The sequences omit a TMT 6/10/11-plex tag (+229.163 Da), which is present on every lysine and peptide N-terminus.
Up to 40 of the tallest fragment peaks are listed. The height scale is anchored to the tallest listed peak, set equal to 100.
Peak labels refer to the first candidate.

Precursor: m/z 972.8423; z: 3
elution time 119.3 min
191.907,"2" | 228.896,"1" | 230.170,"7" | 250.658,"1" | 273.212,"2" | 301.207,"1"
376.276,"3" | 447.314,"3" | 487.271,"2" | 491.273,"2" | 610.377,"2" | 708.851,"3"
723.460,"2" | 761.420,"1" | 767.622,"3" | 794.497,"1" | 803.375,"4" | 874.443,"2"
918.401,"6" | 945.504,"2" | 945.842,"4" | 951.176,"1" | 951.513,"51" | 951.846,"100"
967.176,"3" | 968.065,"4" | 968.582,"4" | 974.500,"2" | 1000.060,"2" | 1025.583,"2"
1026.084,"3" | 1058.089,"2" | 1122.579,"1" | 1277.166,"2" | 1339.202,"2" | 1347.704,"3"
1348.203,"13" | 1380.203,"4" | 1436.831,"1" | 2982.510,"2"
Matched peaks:
- 376.276: y1 +K
- 447.314: y2 +A
- 610.377: y3 +Y
- 723.460: y4 +L
- 794.497: y5 +A
- 1000.060: y15^2
- 301.207: b1 +A
- 487.271: b3 +GE
- 803.375: b6 +SND
- 918.401: b7 +D
- 708.851: b11^2
- 1436.831: y11-CH4SO
- 968.065: y15-CH4SO^2
- 273.212: a1
- 951.513: p-CH4SO^3
- 967.176: p-NH3^3
- 230.170: tag ion
- 951.846: p-CH4SO^3 iso1
Potential peptides:
  AGESNDDQLTRPYVLSM(ox)ALYAK (90%)
Mass error: -1.8 ppm; Explained intensity: 77%; Backbone bonds with an ion: 10 of 21; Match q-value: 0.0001; Precursor neutral mass: 2915.505 Da; Order not fixed by the main ion series: G2-E3, S4-D6, Q8-R11, P12-M17

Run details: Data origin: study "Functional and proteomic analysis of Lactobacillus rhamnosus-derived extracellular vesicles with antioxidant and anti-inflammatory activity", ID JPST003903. Sampled organism(s): Lacticaseibacillus rhamnosus. Recorded for this sample: strain: BS-Pro-8 (KCTC 15876BP); material: bacterial vesicles (extracellular vesicles and cell-derived vesicles, pooled); method: TMT 6-plex, nano-LC C18, Orbitrap Exploris 480; tmt channels: extracellular vesicles and cell-derived vesicles. Protein cleavage by trypsin. The fragments were produced by HCD.